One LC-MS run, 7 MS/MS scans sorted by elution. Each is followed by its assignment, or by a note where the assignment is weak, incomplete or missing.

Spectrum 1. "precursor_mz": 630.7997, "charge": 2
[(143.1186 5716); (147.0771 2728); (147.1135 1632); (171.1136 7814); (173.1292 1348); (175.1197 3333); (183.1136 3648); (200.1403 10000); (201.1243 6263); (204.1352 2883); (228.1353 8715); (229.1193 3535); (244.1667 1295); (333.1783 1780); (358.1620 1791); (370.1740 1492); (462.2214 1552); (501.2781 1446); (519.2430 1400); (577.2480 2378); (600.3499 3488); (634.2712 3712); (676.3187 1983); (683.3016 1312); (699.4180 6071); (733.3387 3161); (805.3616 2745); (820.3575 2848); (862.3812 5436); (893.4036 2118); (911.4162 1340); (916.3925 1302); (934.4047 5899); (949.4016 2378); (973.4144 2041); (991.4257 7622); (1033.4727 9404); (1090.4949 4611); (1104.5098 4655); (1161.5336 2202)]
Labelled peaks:
| m/z | ion |
|---|---|
| 147.1135 | y1 |
| 200.1403 | a2 |
| 204.1352 | y2 |
| 228.1353 | b2 |
| 333.1783 | y3 |
| 358.1620 | internal-VEE |
| 462.2214 | y4 |
| 577.2480 | y5 |
| 676.3187 | y6 |
| 805.3616 | y7 |
| 916.3925 | y8-H2O |
| 934.4047 | y8 |
| 1033.4727 | y9 |
| 1104.5098 | y10 |
Potential peptides:
* (+57.02)-VAVEEVDEEGK: 0.25
* VAVEEVDE(+57.02)EGK: 0.20
* VAVEEVD(+57.02)EEGK: 0.10
* VAVEE(+57.02)VDEEGK: 0.10

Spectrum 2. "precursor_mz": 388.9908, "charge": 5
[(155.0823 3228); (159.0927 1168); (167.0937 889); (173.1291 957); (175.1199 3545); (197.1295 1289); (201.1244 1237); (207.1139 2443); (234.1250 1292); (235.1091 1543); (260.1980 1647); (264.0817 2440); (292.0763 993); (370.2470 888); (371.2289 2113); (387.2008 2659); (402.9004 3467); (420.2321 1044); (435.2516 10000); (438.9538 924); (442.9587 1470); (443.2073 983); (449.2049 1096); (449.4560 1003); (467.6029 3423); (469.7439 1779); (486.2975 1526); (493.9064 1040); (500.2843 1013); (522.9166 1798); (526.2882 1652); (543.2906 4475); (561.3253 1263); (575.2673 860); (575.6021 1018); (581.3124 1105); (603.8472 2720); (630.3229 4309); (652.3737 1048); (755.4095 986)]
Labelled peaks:
| m/z | ion |
|---|---|
| 260.1980 | y2 |
| 493.9064 | y12³⁺ |
| 522.9166 | y13³⁺ |
| 561.3253 | y5 |
| 755.4095 | y6 |
Potential peptides:
* LNFSHGTHEYH(+57.02)AETIK: 0.25
* (+57.02)-LNFSHGTHEYHAETIK: 0.05

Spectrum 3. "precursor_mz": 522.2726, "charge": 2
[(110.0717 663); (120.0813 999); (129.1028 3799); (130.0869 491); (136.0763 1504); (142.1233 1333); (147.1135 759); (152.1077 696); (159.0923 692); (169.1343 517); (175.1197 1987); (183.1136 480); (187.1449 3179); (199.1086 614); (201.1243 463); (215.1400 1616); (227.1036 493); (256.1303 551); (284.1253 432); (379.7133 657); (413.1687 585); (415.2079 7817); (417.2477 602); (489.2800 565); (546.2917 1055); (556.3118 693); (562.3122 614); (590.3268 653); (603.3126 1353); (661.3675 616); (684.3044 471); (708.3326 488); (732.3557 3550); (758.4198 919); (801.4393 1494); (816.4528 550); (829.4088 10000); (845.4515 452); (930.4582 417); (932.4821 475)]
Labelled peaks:
| m/z | ion |
|---|---|
| 175.1197 | y1 |
| 187.1449 | a2 |
| 199.1086 | internal-TP |
| 215.1400 | b2 |
| 227.1036 | internal-PE |
| 413.1687 | internal-PEE(+57.02) |
| 415.2079 | y6²⁺ |
| 417.2477 | y3 |
| 603.3126 | y4 |
| 732.3557 | y5 |
| 829.4088 | y6 |
| 930.4582 | y7 |
Potential peptides:
* LTPEE(+57.02)IER: 0.75

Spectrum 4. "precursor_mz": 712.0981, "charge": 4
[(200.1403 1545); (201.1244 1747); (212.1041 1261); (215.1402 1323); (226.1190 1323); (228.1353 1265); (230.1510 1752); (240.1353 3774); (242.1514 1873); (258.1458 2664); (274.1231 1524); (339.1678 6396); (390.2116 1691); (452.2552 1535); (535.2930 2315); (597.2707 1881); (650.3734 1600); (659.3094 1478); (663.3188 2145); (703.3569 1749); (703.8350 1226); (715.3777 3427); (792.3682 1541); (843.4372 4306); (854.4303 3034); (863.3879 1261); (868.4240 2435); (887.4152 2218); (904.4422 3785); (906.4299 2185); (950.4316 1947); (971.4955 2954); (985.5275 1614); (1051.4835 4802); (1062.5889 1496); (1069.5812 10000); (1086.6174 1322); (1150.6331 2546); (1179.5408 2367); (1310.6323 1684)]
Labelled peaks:
| m/z | ion |
|---|---|
| 226.1190 | b2-NH3 |
| 390.2116 | y4 |
| 663.3188 | y6 |
| 792.3682 | y7 |
| 863.3879 | y8 |
| 887.4152 | y17²⁺ |
| 950.4316 | y9 |
| 1051.4835 | y10 |
| 1179.5408 | y11 |
Potential peptides:
* KNNRQPYAVSELAGHQTSAESWGTGR with an M+1 precursor: 0.50
* KNN(+0.98)RQPYAVSELAGHQTSAESWGTGR: 0.20
* KN(+0.98)NRQPYAVSELAGHQTSAESWGTGR: 0.10

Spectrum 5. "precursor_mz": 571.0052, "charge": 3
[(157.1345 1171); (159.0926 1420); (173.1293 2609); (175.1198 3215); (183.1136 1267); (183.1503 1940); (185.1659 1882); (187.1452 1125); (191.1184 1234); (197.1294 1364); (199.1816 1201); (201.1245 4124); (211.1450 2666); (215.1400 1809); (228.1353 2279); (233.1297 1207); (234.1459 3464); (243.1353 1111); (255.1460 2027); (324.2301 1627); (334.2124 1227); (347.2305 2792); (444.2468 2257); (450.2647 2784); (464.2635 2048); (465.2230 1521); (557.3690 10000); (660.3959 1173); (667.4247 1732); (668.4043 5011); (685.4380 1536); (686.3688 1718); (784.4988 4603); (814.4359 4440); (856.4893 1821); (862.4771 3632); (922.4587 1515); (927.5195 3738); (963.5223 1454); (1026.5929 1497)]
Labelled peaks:
| m/z | ion |
|---|---|
| 173.1293 | internal-IS-CO |
| 183.1136 | internal-IS-H2O |
| 183.1503 | internal-PI-CO |
| 201.1245 | internal-IS |
| 211.1450 | internal-PI |
| 215.1400 | internal-EL-CO |
| 228.1353 | internal-VQ |
| 234.1459 | y2 |
| 243.1353 | internal-EL |
| 324.2301 | internal-PII |
| 334.2124 | y6-H2O²⁺ |
| 347.2305 | y3 |
| 464.2635 | b7²⁺ |
| 557.3690 | y5 |
| 668.4043 | y6-NH3 |
| 784.4988 | y7 |
| 814.4359 | b6 |
| 927.5195 | b7 |
| 1026.5929 | b8 |
Potential peptides:
* KKELEE(+57.02)IVQPIISK: 0.05
* KKE(+57.02)LEEIVQPIISK: 0.05
* KKELE(+57.02)EIVQPIISK: 0.05
* KK(+57.02)ELEEIVQPIISK: 0.05

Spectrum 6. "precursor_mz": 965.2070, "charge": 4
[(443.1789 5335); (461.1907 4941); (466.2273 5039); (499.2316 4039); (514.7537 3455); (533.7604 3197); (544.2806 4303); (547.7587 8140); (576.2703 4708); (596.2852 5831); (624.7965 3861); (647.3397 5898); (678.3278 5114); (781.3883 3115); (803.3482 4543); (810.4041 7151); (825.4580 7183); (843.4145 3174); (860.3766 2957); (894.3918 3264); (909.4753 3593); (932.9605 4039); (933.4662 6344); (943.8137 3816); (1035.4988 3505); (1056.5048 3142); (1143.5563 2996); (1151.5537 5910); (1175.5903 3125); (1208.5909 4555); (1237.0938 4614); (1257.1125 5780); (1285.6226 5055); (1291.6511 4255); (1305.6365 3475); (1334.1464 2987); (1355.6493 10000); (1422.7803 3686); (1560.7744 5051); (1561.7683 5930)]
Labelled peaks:
| m/z | ion |
|---|---|
| 499.2316 | b9²⁺ |
| 547.7587 | b10²⁺ |
| 596.2852 | b11²⁺ |
| 647.3397 | y6 |
| 781.3883 | b15-H2O²⁺ |
| 803.3482 | b7 |
| 810.4041 | y7 |
| 909.4753 | y8 |
| 1056.5048 | y9 |
| 1237.0938 | y22²⁺ |
| 1285.6226 | y23²⁺ |
| 1334.1464 | y24²⁺ |
| 1561.7683 | b15-H2O |
Potential peptides:
* YGPQYGHPPPPPPPPEYGPH(+57.02)ADSPVLM(+15.99)VYGLDQSK: 0.20
* YGPQYGHPPPPPPPPE(+57.02)YGPHADSPVLM(+15.99)VYGLDQSK: 0.05

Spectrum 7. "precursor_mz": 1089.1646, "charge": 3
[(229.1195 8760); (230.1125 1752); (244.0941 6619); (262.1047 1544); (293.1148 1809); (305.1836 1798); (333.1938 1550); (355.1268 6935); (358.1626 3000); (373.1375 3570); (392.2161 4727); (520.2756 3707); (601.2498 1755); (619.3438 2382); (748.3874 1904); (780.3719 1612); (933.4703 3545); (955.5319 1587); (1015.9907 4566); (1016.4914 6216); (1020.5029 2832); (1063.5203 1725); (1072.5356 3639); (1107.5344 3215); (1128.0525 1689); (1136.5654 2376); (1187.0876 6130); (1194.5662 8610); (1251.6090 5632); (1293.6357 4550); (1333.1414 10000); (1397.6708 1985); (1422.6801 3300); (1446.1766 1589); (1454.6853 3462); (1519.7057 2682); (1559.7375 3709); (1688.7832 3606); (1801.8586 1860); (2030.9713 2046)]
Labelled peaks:
| m/z | ion |
|---|---|
| 229.1195 | b2 |
| 230.1125 | internal-TQ |
| 244.0941 | internal-N(+0.98)Q |
| 262.1047 | internal-SSS |
| 293.1148 | internal-YE |
| 305.1836 | y3 |
| 355.1268 | internal-EN(+0.98)Q-H2O |
| 358.1626 | b3 |
| 373.1375 | internal-EN(+0.98)Q |
| 392.2161 | y4 |
| 520.2756 | y5 |
| 601.2498 | b5 |
| 619.3438 | y6 |
| 748.3874 | y7 |
| 780.3719 | y15²⁺ |
| 933.4703 | y9 |
| 1015.9907 | y19²⁺ |
| 1016.4914 | y19²⁺ isotope |
| 1020.5029 | y10 |
| 1063.5203 | y20-H2O²⁺ |
| 1072.5356 | y20²⁺ |
| 1107.5344 | y11 |
| 1128.0525 | y21-NH3²⁺ |
| 1136.5654 | y21²⁺ |
| 1187.0876 | y22²⁺ |
| 1194.5662 | y12 |
| 1251.6090 | y23²⁺ |
| 1293.6357 | y13 |
| 1333.1414 | y24²⁺ |
| 1422.6801 | y14 |
| 1446.1766 | y26-NH3²⁺ |
| 1454.6853 | y26²⁺ |
| 1559.7375 | y15 |
| 1688.7832 | y16 |
| 1801.8586 | y17 |
| 2030.9713 | y19 |
Potential peptides:
* DIEN(+0.98)QYETQITQIEHEVSSSGQEVQSSAK: 0.60
* DIENQ(+0.98)YETQITQIEHEVSSSGQEVQSSAK: 0.35

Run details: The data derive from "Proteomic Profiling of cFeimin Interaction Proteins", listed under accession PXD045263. The sample originates from Homo sapiens. Adenoviral overexpression of Flag-cFeimin in HSkMC, 48 h differentiation, anti-DYKDDDK agarose pull-down, Coomassie SDS-PAGE, gel regions 50-75 kDa and 75-150 kDa excised for in-gel digestion and LC-MS/MS on Orbitrap Fusion. Cleaved with trypsin. Measured on Orbitrap Fusion (HCD).